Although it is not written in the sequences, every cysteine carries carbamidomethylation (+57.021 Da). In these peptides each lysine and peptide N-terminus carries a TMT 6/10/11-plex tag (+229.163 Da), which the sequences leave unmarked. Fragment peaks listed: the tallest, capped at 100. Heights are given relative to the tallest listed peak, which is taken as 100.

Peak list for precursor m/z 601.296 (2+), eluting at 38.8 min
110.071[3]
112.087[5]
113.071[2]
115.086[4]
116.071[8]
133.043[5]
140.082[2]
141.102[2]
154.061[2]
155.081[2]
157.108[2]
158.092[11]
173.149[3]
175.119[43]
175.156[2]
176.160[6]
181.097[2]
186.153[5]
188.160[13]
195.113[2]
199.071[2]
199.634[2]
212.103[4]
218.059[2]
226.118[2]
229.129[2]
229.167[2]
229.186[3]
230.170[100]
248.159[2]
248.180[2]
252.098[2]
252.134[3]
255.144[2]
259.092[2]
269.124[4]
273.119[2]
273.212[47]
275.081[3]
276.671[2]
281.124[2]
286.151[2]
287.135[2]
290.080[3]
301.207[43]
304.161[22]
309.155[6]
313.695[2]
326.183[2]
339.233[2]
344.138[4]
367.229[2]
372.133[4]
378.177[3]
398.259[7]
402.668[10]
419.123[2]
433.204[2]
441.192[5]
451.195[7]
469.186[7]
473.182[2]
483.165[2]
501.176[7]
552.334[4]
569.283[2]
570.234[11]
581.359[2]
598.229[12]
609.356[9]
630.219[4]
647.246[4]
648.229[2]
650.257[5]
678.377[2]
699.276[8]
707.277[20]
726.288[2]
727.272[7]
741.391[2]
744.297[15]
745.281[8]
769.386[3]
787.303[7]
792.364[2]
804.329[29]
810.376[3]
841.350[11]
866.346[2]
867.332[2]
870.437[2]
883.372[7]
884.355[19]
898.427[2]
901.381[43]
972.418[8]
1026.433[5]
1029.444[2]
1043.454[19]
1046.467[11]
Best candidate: APPGGCEER
Confidence: firm
Not ruled out: nothing close
PTMs: only the fixed ones
Molecular formula: C46[13C]4H81N14[15N]O17S
Share of listed intensity explained: 69%
Cleavages seen: 8 of 8
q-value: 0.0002
Precursor neutral mass: 1200.577 Da
Order not shown by the fragments: none
Peak labels: imm R-NH3 = 112.087, imm C(cam) = 133.043, int. PG = 155.081, y_1-H2O = 157.108, y_1-NH3 = 158.092, y_1 = 175.119, int. PP = 195.113, int. PGG = 212.103, int. GC = 218.059, whole tag = 230.170, int. PPG = 252.134, int. EE = 259.092, a_1 = 273.212, int. GGC = 275.081, y_2-H2O = 286.151, y_2-NH3 = 287.135, int. CE = 290.080, b_1 = 301.207, y_2 = 304.161, int. PPGG = 309.155, int. PGGC = 372.133, b_2 = 398.259, y_7^2+ = 402.668, int. CEE = 419.123, y_3 = 433.204, y_8^2+ = 451.195, int. PPGGC = 469.186, int. PGGCE = 501.176, b_4 = 552.334, a_5 = 581.359, int. PPGGCE = 598.229, b_5 = 609.356, int. PGGCEE = 630.219, y_5 = 650.257, y_6 = 707.277, a_6 = 741.391, b_6 = 769.386, y_7-NH3 = 787.303, y_7 = 804.329, a_7 = 870.437, y_8-H2O = 883.372, y_8-NH3 = 884.355, b_7 = 898.427, y_8 = 901.381

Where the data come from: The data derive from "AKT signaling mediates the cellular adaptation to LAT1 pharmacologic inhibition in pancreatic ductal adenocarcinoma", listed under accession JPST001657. The analysed material came from Homo sapiens. Recorded for this sample: strain: MIA PaCa-2; material: cells. Protein cleavage by trypsin. Spectra were acquired on Q Exactive.